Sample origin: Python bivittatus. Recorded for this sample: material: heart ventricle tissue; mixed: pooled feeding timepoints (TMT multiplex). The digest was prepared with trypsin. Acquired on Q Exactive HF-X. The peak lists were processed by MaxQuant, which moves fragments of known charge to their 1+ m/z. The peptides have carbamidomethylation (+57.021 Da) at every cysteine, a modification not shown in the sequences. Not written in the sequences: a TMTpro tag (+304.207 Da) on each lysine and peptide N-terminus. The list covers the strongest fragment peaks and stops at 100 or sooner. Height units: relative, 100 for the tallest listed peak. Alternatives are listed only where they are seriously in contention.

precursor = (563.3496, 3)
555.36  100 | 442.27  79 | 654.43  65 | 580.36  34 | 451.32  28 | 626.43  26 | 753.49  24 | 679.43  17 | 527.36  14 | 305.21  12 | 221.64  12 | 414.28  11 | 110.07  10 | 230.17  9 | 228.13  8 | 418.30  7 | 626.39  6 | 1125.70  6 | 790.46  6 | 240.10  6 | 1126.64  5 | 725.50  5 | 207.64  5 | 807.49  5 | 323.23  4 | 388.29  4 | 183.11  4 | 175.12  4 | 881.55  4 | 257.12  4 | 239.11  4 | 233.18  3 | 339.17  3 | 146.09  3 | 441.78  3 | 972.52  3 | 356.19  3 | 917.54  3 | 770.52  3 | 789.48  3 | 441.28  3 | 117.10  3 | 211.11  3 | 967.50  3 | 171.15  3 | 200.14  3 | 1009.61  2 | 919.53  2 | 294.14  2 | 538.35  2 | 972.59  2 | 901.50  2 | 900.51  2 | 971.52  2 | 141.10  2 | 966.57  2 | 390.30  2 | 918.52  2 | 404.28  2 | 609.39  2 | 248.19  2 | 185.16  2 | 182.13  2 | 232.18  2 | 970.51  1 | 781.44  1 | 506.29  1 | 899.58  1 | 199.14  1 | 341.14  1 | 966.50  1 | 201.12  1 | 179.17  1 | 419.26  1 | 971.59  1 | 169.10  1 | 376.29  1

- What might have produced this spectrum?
  HLVVQQVEK
Confidence: 0.99
Other candidates: n/a

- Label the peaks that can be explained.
  imm. H: 110.07
internal VV-CO: 171.15
internal VV: 199.14
internal VQ-CO: 200.14
b1^2: 221.64
internal VQ: 228.13
internal QQ: 257.12
whole tag: 305.21
internal VQQ: 356.19
a1: 414.28
b5^2: 441.28
b5^2 M+1: 441.78
b1: 442.27
y1: 451.32
a2: 527.36
b2: 555.36
y2: 580.36
a3: 626.43
b3: 654.43
y3: 679.43
a4: 725.50
b4: 753.49
y4-H2O: 789.48
y4-NH3: 790.46
y4: 807.49
b5: 881.55
y5-H2O: 917.54
y5-NH3: 918.52
b6: 1009.61

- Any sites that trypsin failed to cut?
  None present.

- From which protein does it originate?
  non-specific serine/threonine protein kinase (LOC103055966, A0A9F2RC33), residues 420 to 428.

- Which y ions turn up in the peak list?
  y1, y2, y3 and y4.

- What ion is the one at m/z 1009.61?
  mz=1009.61; ion=b6; description=the first 6 residues (HLVVQQ), charge 1+